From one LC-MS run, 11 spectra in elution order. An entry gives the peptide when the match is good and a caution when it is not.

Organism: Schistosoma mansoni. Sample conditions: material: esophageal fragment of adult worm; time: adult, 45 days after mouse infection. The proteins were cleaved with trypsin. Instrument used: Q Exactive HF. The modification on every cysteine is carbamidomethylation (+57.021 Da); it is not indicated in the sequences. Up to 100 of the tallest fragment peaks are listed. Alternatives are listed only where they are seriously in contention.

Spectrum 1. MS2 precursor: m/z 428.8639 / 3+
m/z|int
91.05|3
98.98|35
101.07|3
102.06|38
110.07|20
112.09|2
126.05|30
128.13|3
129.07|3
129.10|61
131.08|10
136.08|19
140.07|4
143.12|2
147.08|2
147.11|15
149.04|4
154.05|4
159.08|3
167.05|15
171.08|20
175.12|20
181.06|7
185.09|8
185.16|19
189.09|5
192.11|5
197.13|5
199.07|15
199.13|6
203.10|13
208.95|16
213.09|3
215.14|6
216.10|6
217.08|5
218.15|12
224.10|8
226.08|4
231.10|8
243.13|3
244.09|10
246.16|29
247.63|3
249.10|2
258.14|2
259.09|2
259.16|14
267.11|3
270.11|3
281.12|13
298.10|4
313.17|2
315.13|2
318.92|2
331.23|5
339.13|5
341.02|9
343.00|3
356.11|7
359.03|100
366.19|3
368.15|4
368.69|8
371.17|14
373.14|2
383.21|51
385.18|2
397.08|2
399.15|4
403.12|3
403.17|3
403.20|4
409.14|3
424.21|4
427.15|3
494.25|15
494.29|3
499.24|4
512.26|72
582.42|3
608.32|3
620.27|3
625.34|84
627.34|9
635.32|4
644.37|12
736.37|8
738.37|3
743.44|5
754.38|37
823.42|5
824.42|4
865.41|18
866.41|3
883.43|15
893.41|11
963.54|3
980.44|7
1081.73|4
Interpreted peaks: 175.12 (y1); 246.16 (y2); 383.21 (y3); 192.11 (y3²⁺); 512.26 (y4); 625.34 (y5); 313.17 (y5²⁺); 754.38 (y6); 883.43 (y7); 499.24 (y8²⁺); 217.08 (b2); 366.19 (y3-NH3); 494.25 (y4-H2O); 247.63 (y4-H2O²⁺); 608.32 (y5-NH3); 736.37 (y6-H2O); 368.69 (y6-H2O²⁺); 865.41 (y7-H2O); 866.41 (y7-NH3); 980.44 (y8-NH3); 199.07 (b2-H2O); 270.11 (b3-H2O); 102.06 (a1); 189.09 (a2); 131.08 (int SA-CO); 159.08 (int SA); 215.14 (int EL-CO); 216.10 (int NE-CO); 226.08 (int NE-H2O); 231.10 (int EE-CO); 243.13 (int EL); 244.09 (int NE); 249.10 (int EH-H2O); 259.09 (int EE); 267.11 (int EH); 315.13 (int ANE); 373.14 (int NEE); 110.07 (immonium H); 112.09 (immonium R-NH3)
Call: ESANEELEHAR (prob. 99%)
Monoisotopic mass: 1283.5742 Da
Intensity explained: 47%
Backbone bonds with an ion: 9 of 10
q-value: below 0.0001

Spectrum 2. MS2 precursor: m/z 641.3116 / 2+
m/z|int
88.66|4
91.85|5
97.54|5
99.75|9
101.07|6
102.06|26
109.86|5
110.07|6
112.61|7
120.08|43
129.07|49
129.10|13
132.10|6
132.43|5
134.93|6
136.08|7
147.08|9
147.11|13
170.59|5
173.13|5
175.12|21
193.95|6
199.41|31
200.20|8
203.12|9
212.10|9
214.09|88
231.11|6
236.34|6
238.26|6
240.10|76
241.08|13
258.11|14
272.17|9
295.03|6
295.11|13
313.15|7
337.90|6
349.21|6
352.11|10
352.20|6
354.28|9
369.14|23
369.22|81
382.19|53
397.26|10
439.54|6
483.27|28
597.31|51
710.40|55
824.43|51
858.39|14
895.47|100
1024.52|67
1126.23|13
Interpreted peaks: 175.12 (y1); 272.17 (y2); 369.22 (y3); 483.27 (y4); 597.31 (y5); 710.40 (y6); 824.43 (y7); 895.47 (y8); 1024.52 (y9); 258.11 (b2); 352.20 (y3-NH3); 240.10 (b2-H2O); 241.08 (b2-NH3); 369.14 (b3-H2O); 102.06 (a1); 212.10 (int NP); 101.07 (immonium Q)
Call: EQEANLNNPPR (prob. 99%)
Monoisotopic mass: 1280.6109 Da
Intensity explained: 55%
Backbone bonds with an ion: 9 of 10
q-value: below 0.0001

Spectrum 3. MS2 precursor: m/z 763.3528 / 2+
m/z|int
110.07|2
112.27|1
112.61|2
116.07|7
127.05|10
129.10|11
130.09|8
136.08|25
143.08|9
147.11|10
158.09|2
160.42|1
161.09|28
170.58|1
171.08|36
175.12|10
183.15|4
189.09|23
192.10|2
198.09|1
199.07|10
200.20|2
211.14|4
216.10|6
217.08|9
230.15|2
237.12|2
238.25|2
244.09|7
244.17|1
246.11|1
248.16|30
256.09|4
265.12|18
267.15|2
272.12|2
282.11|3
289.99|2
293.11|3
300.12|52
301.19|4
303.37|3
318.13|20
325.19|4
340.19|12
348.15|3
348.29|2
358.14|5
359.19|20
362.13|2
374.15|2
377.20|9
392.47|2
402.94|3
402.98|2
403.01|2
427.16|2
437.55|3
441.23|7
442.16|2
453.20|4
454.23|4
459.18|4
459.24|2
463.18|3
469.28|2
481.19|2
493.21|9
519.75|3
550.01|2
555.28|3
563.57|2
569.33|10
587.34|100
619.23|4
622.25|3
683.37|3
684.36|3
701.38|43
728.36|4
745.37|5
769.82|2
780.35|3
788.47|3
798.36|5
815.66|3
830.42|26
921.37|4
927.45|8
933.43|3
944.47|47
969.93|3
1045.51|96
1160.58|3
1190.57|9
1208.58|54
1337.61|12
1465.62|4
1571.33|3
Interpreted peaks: 147.11 (y1); 248.16 (y2); 377.20 (y3); 587.34 (y5); 701.38 (y6); 830.42 (y7); 944.47 (y8); 1045.51 (y9); 1208.58 (y10); 1337.61 (y11); 189.09 (b2); 318.13 (b3); 481.19 (b4); 129.10 (y1-H2O); 130.09 (y1-NH3); 230.15 (y2-H2O); 359.19 (y3-H2O); 569.33 (y5-H2O); 683.37 (y6-H2O); 684.36 (y6-NH3); 927.45 (y8-NH3); 1190.57 (y10-H2O); 171.08 (b2-H2O); 300.12 (b3-H2O); 463.18 (b4-H2O); 161.09 (a2); 453.20 (a4); 183.15 (int PL-CO); 198.09 (int TN-H2O); 199.07 (int SE-H2O); 211.14 (int PL); 216.10 (int TN); 217.08 (int SE); 237.12 (int YT-CO); 244.09 (int NE); 265.12 (int YT); 293.11 (int EY); 325.19 (int NPL); 340.19 (int PLE); 358.14 (int NEN); 441.23 (int PLET); 454.23 (int ENPL); 459.18 (int TNEN); 136.08 (immonium Y)
Call: TSEYTNENPLETK (prob. 99%)
Monoisotopic mass: 1524.6944 Da
Intensity explained: 82%
Backbone bonds with an ion: 10 of 12
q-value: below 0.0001

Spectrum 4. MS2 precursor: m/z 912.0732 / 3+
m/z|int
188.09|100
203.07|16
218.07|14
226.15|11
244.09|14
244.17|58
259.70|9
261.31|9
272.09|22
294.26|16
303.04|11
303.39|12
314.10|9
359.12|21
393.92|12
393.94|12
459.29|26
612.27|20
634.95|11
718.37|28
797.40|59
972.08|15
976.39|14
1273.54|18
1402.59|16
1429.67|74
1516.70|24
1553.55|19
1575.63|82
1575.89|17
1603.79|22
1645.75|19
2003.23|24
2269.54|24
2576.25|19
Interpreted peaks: 244.17 (y2); 459.29 (y4); 718.37 (y7); 1429.67 (y13); 1516.70 (y14); 1645.75 (y15); 203.07 (b2); 976.39 (b9); 1402.59 (b13); 226.15 (y2-H2O); 272.09 (b3-H2O); 359.12 (b4-H2O)
Call: DSSSQDENLLESPNFESHSGDSKPK (prob. 90%)
Monoisotopic mass: 2733.2002 Da
Intensity explained: 38%
Backbone bonds with an ion: 9 of 24
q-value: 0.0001

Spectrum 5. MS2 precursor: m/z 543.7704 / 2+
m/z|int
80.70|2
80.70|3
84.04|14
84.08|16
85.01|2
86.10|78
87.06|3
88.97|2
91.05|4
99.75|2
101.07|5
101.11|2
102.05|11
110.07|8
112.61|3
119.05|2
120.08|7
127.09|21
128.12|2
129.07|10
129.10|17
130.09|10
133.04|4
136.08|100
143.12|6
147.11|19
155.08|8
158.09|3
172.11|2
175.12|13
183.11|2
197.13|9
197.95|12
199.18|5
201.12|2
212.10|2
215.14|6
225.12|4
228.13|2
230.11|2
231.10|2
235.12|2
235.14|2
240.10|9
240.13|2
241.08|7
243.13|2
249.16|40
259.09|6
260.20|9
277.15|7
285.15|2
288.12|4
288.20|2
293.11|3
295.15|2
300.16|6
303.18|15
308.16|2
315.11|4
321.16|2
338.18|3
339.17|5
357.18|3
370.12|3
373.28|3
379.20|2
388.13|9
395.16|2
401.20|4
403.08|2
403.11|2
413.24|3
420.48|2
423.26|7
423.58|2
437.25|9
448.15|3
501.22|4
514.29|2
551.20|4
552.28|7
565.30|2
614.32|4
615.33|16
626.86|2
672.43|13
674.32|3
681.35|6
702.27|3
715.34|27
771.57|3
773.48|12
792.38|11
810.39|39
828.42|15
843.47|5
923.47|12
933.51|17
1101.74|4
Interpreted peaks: 147.11 (y1); 260.20 (y2); 423.26 (y3); 681.35 (y5); 810.39 (y6); 923.47 (y7); 277.15 (b2); 129.10 (y1-H2O); 130.09 (y1-NH3); 792.38 (y6-H2O); 249.16 (a2); 215.14 (int LE-CO); 225.12 (int LE-H2O); 231.10 (int EE-CO); 241.08 (int EE-H2O); 243.13 (int LE); 259.09 (int EE); 293.11 (int EY); 370.12 (int EEE-H2O); 388.13 (int EEE); 501.22 (int LEEE); 551.20 (int EEEY); 84.04 (immonium E-H2O); 84.08 (immonium K-NH3); 86.10 (immonium L/I); 101.11 (immonium K); 102.05 (immonium E); 136.08 (immonium Y)
Call: YLEEEYIK (prob. 99%)
Monoisotopic mass: 1085.5281 Da
Intensity explained: 54%
Backbone bonds with an ion: 6 of 7
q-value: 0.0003
Probably mixed in: GPCTGELLIK (2+), giving 155.08 (b2); 315.11 (b3); 373.28 (y3); 672.43 (y6); 773.48 (y7); 933.51 (y8)

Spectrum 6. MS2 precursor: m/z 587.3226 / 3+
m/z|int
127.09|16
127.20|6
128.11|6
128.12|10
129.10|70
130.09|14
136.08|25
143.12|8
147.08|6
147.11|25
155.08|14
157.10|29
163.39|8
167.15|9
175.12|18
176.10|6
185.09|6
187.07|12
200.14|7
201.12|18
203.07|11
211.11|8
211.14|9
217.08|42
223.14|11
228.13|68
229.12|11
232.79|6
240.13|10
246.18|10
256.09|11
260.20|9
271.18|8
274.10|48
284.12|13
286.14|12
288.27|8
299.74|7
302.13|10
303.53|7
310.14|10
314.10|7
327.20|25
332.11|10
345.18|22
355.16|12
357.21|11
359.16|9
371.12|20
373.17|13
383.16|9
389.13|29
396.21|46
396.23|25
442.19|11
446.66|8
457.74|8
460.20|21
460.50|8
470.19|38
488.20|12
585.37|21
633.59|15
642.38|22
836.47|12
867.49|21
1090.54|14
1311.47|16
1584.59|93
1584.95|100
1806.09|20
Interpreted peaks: 147.11 (y1); 246.18 (y2); 642.38 (y6); 867.49 (y8); 228.13 (b2); 327.20 (b3); 129.10 (y1-H2O); 130.09 (y1-NH3); 357.21 (y3-H2O); 211.11 (b2-NH3); 200.14 (a2)
Call: INVLGPPDSPQGPLEVK (prob. 90%)
Monoisotopic mass: 1758.9516 Da
Intensity explained: 21%
Backbone bonds with an ion: 6 of 16
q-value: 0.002

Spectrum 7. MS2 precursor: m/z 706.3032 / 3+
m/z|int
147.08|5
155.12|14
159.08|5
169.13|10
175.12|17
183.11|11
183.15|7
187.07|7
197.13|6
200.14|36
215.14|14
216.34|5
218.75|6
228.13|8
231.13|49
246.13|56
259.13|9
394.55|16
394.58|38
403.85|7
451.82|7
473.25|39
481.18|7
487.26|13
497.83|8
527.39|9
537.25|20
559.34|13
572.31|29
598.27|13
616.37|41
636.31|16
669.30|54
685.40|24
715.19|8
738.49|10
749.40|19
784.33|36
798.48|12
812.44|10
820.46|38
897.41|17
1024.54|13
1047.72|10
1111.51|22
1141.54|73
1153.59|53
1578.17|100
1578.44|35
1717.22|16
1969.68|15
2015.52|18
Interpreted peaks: 175.12 (y1); 598.27 (y4); 669.30 (y5); 784.33 (y6); 897.41 (y7); 1111.51 (y9); 246.13 (a2)
Call: CLDDDQMKDVIDAMYER (prob. 90%)
Monoisotopic mass: 2115.8911 Da
Intensity explained: 19%
Backbone bonds with an ion: 6 of 16
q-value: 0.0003

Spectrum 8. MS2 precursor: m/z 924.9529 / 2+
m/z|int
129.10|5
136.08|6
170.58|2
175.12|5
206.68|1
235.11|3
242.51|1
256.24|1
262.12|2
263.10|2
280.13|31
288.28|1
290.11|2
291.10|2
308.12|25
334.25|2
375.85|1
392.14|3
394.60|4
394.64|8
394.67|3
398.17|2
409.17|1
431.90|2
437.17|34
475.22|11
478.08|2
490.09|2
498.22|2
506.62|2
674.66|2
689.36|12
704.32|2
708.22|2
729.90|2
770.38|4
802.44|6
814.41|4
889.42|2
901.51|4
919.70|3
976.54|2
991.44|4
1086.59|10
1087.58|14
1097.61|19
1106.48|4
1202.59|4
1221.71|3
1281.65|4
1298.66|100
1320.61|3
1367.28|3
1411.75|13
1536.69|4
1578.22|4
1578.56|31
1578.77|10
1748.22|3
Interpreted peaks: 175.12 (y1); 991.44 (y8); 1106.48 (y9); 1320.61 (y11); 704.32 (y12²⁺); 1536.69 (y13); 889.42 (y15²⁺)
Call: AKLESTLDEMEENLAR (prob. 90%)
Monoisotopic mass: 1847.8935 Da
Intensity explained: 5%
Backbone bonds with an ion: 7 of 15
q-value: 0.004

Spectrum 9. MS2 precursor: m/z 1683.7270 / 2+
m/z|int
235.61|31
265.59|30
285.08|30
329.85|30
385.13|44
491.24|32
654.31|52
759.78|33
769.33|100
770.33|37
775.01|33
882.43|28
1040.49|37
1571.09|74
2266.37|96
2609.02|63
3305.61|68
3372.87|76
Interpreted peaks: 491.24 (y4); 654.31 (y5); 769.33 (y6); 882.43 (y7); 1040.49 (y9)
Call: VESGEYDGLVEVANICAMCNDSAIDYNETK (prob. 60%)

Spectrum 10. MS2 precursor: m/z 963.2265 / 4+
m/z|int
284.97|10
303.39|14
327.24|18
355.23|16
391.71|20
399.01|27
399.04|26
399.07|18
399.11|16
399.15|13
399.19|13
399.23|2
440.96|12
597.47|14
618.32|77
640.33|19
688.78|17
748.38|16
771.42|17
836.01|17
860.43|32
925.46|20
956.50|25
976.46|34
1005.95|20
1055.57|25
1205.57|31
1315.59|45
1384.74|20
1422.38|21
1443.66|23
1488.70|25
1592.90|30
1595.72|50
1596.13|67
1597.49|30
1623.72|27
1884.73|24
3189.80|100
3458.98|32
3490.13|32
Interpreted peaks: 618.32 (y5); 976.46 (y8); 1623.72 (y13); 925.46 (y15²⁺); 355.23 (b4); 771.42 (b8); 1315.59 (y11-NH3); 1443.66 (y12-NH3); 640.33 (b7-H2O); 327.24 (a4)
Call: VAAISDTLSSTAGGVGDEQLQLLYQQLDDKDDEINK (prob. 60%)

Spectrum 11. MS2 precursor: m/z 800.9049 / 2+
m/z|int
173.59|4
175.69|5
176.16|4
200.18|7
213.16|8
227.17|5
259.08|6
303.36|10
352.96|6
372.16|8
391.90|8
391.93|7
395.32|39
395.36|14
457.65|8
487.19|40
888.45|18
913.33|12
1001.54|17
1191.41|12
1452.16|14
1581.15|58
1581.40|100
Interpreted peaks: 888.45 (y8); 1001.54 (y9); 259.08 (b2); 372.16 (b3); 487.19 (b4)
Call: [Gln->pyro-Glu]-QM[Oxidation]LDIIGSVFDHVK (prob. 90%)
Monoisotopic mass: 1599.7967 Da
Intensity explained: 22%
Backbone bonds with an ion: 5 of 13
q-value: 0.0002